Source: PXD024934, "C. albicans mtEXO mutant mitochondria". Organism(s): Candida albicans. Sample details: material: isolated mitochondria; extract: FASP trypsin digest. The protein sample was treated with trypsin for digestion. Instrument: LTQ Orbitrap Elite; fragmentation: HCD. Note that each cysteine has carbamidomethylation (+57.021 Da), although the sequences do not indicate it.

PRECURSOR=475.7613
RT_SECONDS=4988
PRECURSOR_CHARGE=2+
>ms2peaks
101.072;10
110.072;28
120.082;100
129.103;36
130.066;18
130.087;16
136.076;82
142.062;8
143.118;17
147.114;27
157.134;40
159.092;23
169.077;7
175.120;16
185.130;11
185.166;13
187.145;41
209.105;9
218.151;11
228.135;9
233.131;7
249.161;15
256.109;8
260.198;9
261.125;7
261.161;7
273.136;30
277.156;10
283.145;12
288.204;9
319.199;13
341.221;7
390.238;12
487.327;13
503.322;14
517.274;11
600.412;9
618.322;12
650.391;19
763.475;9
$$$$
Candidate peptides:
  NWFLATAK | very high, 99%
Modifications: none
Precursor error: +6.2 ppm
Explained intensity: 40%
Backbone bonds with an ion: 6 of 7
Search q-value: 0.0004
Protein's organism: Candida albicans
Measured neutral mass: 949.508 Da
Residues whose order the peaks leave open: N1-W2
Marked peaks: F immonium (120.08), y_1-H2O (129.10), y_1-NH3 (130.09), y_1 (147.11), W immonium (159.09), y_2 (218.15), a_2 (273.14), y_3 (319.20), y_4 (390.24), y_5 (503.32), y_6 (650.39)